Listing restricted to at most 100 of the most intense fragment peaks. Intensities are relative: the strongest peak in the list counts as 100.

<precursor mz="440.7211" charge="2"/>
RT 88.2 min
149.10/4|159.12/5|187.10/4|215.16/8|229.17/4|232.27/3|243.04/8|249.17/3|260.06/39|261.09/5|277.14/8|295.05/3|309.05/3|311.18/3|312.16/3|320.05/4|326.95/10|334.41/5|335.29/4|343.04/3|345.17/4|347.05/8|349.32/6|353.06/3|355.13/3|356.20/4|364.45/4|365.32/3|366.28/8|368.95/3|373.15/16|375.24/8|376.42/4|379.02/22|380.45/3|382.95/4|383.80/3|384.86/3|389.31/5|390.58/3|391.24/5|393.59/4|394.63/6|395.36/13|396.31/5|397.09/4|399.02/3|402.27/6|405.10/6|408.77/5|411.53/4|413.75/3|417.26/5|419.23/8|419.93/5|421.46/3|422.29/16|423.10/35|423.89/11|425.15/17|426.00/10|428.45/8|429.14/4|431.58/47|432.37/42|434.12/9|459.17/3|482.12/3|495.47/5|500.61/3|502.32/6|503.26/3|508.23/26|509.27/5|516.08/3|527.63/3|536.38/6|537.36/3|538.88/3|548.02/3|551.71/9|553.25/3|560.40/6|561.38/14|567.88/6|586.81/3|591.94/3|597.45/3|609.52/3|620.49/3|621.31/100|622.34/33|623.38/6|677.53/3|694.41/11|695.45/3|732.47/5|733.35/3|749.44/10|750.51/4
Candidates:
  MQLEFGR 98%
Modified residues: none
Molecular formula: C38H61N11O11S
Precursor error: +0.4 ppm
Bonds covered: 3 of 6
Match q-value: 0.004
Peptide ends: one end was not made by the enzyme
Order not shown by the fragments: E4-R7
Fragment matches:
y4: 508.23
y5: 621.31
y6: 749.44
b2: 260.06
b3: 373.15
y2-NH3: 215.16
y6-H2O 2+: 366.28
b2-NH3: 243.04
b3-H2O: 355.13
b3-NH3: 356.20
a3: 345.17
parent-H2O 2+: 431.58
y4 13C: 509.27
y5 13C: 622.34
y6 13C: 750.51

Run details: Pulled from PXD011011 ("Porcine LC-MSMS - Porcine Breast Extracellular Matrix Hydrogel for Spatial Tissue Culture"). Material from Sus scrofa domesticus was analysed. Proteomic characterisation of the extracellular matrix extracted from decellularised porcine breast fatty tissue, used to make hydrogels and porous scaffolds for spatial culture of human breast cells. Decellularisation with detergents (conventional method versus a modified method) was followed by protein extraction with a urea/thiourea gradient and LC-MS/MS identification. Sample details: material: decellularized breast fatty tissue extracellular matrix. Digestion enzyme: trypsin. Acquisition instrument: LTQ Orbitrap Elite. MS2 resolution: low (0.5 m/z tolerance).